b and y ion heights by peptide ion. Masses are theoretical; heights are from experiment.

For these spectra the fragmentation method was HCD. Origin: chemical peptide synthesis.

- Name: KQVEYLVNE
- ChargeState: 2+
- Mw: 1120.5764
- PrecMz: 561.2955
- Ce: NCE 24
mz | INTENSITY | Ion
:-: | :-: | :-:
262.103 | 100 | y2
860.488 | 80 | b7
761.419 | 58 | b6
148.060 | 25 | y1
648.335 | 21 | b5
361.172 | 13 | y3
974.531 | 12 | b8
381.213 | 10 | b6++
356.229 | 8 | b3
430.747 | 8 | b7++
485.272 | 8 | b4
474.256 | 5 | y4
637.319 | 3 | y5
257.161 | 2 | b2
487.769 | 2 | b8++
766.362 | 1 | y6

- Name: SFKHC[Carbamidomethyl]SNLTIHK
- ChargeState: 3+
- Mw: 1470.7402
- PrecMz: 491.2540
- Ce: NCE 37
mz | INTENSITY | Ion
:-: | :-: | :-:
284.172 | 100 | y2
147.113 | 43 | y1
498.303 | 42 | y4
555.280 | 21 | y9++
397.256 | 18 | y3
611.388 | 17 | y5
972.493 | 12 | y8
235.108 | 11 | b2
660.292 | 10 | b5
431.187 | 9 | b7++
812.462 | 9 | y7
500.262 | 8 | b4
747.324 | 8 | b6
861.367 | 8 | b7
250.634 | 7 | b4++
725.430 | 7 | y6
487.729 | 6 | b8++
538.253 | 6 | b9++
374.166 | 5 | b6++
619.327 | 5 | y10++
1075.499 | 5 | b9
330.650 | 4 | b5++
1109.552 | 4 | y9
249.655 | 3 | y4++
974.451 | 3 | b8
306.197 | 2 | y5++
363.203 | 2 | b3
692.861 | 2 | y11++
1188.583 | 2 | b10
486.750 | 1 | y8++

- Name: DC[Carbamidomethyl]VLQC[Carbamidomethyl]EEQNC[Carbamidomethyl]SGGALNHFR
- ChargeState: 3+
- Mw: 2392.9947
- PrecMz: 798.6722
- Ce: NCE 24
mz | INTENSITY | Ion
:-: | :-: | :-:
1010.442 | 100 | y17++
889.870 | 68 | y15++
953.900 | 65 | y16++
276.065 | 48 | b2
375.133 | 48 | b3
1059.976 | 41 | y18++
488.217 | 15 | b4
809.855 | 14 | y14++
745.334 | 10 | y13++
680.812 | 6 | y12++
616.276 | 5 | b5
958.485 | 5 | y9
616.783 | 4 | y11++
686.373 | 4 | y5
871.453 | 4 | y8
322.187 | 3 | y2
776.307 | 3 | b6
1118.516 | 3 | y10
1232.559 | 3 | y11
175.119 | 2 | y1
436.230 | 2 | y8++
459.246 | 2 | y3
479.746 | 2 | y9++
559.762 | 2 | y10++
573.289 | 2 | y4
814.432 | 2 | y7
905.349 | 1 | b7
1360.618 | 1 | y12

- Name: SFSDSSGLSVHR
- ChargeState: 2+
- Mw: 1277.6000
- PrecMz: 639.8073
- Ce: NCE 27
mz | INTENSITY | Ion
:-: | :-: | :-:
1044.507 | 100 | y10
522.757 | 77 | y10++
235.108 | 60 | b2
842.448 | 46 | y8
755.416 | 44 | y7
668.384 | 42 | y6
498.278 | 40 | y4
957.475 | 30 | y9
312.178 | 25 | y2
596.291 | 17 | y11++
175.119 | 16 | y1
322.140 | 14 | b3
437.167 | 12 | b4
421.728 | 11 | y8++
411.246 | 10 | y3
479.241 | 10 | y9++
611.362 | 10 | y5
1104.496 | 9 | b11
524.199 | 7 | b5
781.336 | 4 | b8
668.252 | 3 | b7
378.212 | 2 | y7++
611.231 | 2 | b6
868.368 | 2 | b9

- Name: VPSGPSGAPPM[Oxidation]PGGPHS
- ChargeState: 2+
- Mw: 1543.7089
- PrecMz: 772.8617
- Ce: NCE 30
mz | INTENSITY | Ion
:-: | :-: | :-:
892.398 | 100 | y9
653.325 | 56 | b8
723.328 | 56 | y16++
551.257 | 52 | y6
554.248 | 35 | y12++
197.128 | 15 | b2
341.182 | 15 | b4
720.340 | 15 | b16++
340.162 | 12 | y3
446.703 | 10 | y9++
795.345 | 10 | y8
1348.595 | 10 | y15
284.160 | 8 | b3
602.774 | 8 | y13++
994.466 | 8 | b11
1020.457 | 8 | y11
1204.542 | 8 | y13
397.183 | 6 | y4
525.267 | 6 | b6
582.288 | 6 | b7
631.285 | 6 | y14++
963.435 | 6 | y10
1205.562 | 6 | b14
243.109 | 4 | y2
438.235 | 4 | b5
1261.563 | 4 | y14
698.293 | 2 | y7
750.378 | 2 | b9
1107.489 | 2 | y12